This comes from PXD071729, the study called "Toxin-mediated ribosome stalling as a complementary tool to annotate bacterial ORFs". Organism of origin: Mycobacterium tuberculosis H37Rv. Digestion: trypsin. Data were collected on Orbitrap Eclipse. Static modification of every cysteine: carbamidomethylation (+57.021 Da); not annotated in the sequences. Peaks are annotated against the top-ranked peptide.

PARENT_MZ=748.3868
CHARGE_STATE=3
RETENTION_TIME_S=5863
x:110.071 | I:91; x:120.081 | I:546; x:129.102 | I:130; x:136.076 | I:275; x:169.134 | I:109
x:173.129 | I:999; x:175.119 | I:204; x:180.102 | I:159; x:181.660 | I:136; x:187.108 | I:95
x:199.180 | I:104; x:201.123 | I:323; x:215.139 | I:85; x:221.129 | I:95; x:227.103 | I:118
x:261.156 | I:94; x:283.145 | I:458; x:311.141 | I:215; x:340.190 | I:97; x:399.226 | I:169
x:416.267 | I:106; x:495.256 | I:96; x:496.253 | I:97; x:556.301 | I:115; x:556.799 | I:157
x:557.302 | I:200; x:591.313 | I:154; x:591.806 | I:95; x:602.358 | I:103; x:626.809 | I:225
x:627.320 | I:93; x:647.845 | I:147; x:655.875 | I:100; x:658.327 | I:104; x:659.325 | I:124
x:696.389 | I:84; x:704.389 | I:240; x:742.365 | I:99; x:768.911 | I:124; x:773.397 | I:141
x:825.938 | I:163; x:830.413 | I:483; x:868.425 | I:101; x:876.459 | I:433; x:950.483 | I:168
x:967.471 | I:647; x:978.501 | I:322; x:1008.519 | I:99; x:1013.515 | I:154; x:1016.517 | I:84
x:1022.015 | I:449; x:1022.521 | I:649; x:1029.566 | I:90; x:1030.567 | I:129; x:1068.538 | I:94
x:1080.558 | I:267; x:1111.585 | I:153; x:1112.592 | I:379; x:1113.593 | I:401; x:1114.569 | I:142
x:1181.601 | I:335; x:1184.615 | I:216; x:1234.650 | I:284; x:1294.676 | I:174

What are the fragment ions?
175.119 y1 +R, 416.267 y3 +QL, 773.397 y6 +QND, 830.413 y7 +G, 967.471 y8 +H, 1080.558 y9 +L, 1181.601 y10 +T, 591.313 y10 2+, 1294.676 y11 +L, 647.845 y11 2+, 704.389 y12 2+ +L, 768.911 y13 2+ +E, 825.938 y14 2+ +N, 876.459 y15 2+ +T, 978.501 y17 2+ +GF, 1022.015 y18 2+ +S, 201.123 b2 +SL, 627.320 y5-H2O, 1013.515 y18-NH3 2+, 173.129 a2, 215.139 internal LT, 110.071 H immonium, 120.081 F immonium, 1022.521 y18 2+ 13C

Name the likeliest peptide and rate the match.
SLSGFTNELLTLHGQNDQLR
P(correct): 0.99

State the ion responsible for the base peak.
The peak at m/z 173.129 is a2: the first 2 residues (SL), charge 1+, minus CO.